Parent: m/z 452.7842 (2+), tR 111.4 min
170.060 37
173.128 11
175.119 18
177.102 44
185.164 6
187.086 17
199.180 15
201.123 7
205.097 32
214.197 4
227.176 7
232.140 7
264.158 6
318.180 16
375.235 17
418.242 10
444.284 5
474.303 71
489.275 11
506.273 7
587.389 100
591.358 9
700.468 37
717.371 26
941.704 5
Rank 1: GFIIVSLR
Conf.: 0.99
Could also be: none
Modified residues: none
Formula: C43H73N11O10
Mass error: -0.4 ppm
Backbone bonds with an ion: 5 of 7
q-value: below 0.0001
Protein match: Small ribosomal subunit protein bS1 (rpsA, O67462)
Protein positions: 245-252
Residues the ladder does not order: G1-F2, S6-L7
Fragment ions:
170.060 37 ?
173.128 11 internal SL-CO
175.119 18 y(1)
177.102 44 a(2)
185.164 6 ?
187.086 17 b(2)-H2O
199.180 15 internal II-CO
201.123 7 internal SL
205.097 32 b(2)
214.197 4 ?
227.176 7 internal II
232.140 7 ?
264.158 6 ?
318.180 16 b(3)
375.235 17 y(3)
418.242 10 ?
444.284 5 ?
474.303 71 y(4)
489.275 11 ?
506.273 7 ?
587.389 100 y(5)
591.358 9 ?
700.468 37 y(6)
717.371 26 ?
941.704 5 ?

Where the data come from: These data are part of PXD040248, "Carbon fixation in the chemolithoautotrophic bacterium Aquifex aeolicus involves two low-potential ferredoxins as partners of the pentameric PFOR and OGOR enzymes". Taxon: Aquifex aeolicus. The sample: strain: VF5; material: cells; medium: SME mineral medium with H2/CO2 and thiosulfate; time: late exponential phase; extract: soluble fraction. Cleavage enzyme: trypsin. Fragmentation: HCD; instrument: Q Exactive.